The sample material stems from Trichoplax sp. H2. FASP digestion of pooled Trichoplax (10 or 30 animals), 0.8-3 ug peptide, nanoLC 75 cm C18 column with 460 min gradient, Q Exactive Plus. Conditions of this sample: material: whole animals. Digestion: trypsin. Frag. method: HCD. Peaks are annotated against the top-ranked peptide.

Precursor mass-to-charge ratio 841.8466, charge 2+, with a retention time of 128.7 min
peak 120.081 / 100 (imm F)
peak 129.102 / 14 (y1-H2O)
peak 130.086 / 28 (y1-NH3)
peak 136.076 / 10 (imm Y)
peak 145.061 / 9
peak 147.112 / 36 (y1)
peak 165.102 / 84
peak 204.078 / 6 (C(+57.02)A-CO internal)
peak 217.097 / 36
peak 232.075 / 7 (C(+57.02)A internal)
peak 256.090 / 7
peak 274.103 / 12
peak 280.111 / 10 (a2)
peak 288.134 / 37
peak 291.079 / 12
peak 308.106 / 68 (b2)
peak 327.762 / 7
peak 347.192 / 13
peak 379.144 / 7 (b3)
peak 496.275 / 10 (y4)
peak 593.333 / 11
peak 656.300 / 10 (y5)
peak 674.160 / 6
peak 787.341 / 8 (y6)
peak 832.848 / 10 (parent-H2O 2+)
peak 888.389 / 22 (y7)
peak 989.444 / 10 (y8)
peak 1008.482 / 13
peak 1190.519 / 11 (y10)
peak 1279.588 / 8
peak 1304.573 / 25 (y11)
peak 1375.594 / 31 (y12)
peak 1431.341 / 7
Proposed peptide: FC(+57.02)ANSNTTMC(+57.02)SYVK
ID confidence: 90%
Modifications: carbamidomethylation on C2 and carbamidomethylation on C10; Error: -6.7 ppm; Intensity explained: 62%; Protein match: Expressed protein (TRIADDRAFT_64281, B3S8E4); Location: 173-186; Measured neutral mass: 1681.679 Da; Order taken from the database: F1-C2, S5-N6, S11-V13
Probably co-isolated: SGEEDGVDYHFVAEK, 2+, precursor 841.37. Ions: b2 (145.061); b3 (274.103); y3 (347.192); y8 (1008.482); y11 (1279.588)